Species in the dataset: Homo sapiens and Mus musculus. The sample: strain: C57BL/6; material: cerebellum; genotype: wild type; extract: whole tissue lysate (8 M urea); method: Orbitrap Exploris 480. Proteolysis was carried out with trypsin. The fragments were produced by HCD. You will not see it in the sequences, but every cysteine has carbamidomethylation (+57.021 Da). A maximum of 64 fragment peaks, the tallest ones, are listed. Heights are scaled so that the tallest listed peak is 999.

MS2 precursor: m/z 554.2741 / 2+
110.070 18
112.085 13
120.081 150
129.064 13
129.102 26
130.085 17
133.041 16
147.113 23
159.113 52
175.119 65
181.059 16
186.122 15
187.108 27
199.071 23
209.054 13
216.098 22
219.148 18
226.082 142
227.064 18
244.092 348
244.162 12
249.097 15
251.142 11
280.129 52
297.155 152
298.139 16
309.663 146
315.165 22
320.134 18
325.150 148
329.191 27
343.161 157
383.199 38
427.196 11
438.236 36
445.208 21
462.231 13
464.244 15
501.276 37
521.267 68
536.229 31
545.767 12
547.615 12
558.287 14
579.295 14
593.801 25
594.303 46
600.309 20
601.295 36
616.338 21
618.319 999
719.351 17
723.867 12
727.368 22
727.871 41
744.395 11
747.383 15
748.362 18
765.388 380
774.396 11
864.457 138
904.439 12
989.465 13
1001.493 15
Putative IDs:
* ENVFPGSTTR - near certain
Monoisotopic mass: 1106.5356 Da
Intensity explained: 74%
Residues the ladder does not order: E1-N2, S7-T9
Peak annotations:
110.070 18 unknown
112.085 13 imm. R-NH3
120.081 150 imm. F
129.064 13 unknown
129.102 26 unknown
130.085 17 unknown
133.041 16 unknown
147.113 23 unknown
159.113 52 unknown
175.119 65 y1
181.059 16 unknown
186.122 15 unknown
187.108 27 unknown
199.071 23 unknown
209.054 13 unknown
216.098 22 a2
219.148 18 unknown
226.082 142 b2-H2O
227.064 18 b2-NH3
244.092 348 b2
244.162 12 unknown
249.097 15 unknown
251.142 11 unknown
280.129 52 unknown
297.155 152 unknown
298.139 16 unknown
309.663 146 y6++
315.165 22 a3
320.134 18 unknown
325.150 148 b3-H2O
329.191 27 unknown
343.161 157 b3
383.199 38 y7++
427.196 11 unknown
438.236 36 unknown
445.208 21 unknown
462.231 13 unknown
464.244 15 y4
501.276 37 unknown
521.267 68 y5
536.229 31 unknown
545.767 12 unknown
547.615 12 unknown
558.287 14 unknown
579.295 14 unknown
593.801 25 unknown
594.303 46 unknown
600.309 20 y6-H2O
601.295 36 y6-NH3
616.338 21 unknown
618.319 999 y6
719.351 17 unknown
723.867 12 unknown
727.368 22 unknown
727.871 41 unknown
744.395 11 unknown
747.383 15 y7-H2O
748.362 18 y7-NH3
765.388 380 y7
774.396 11 unknown
864.457 138 y8
904.439 12 unknown
989.465 13 unknown
1001.493 15 unknown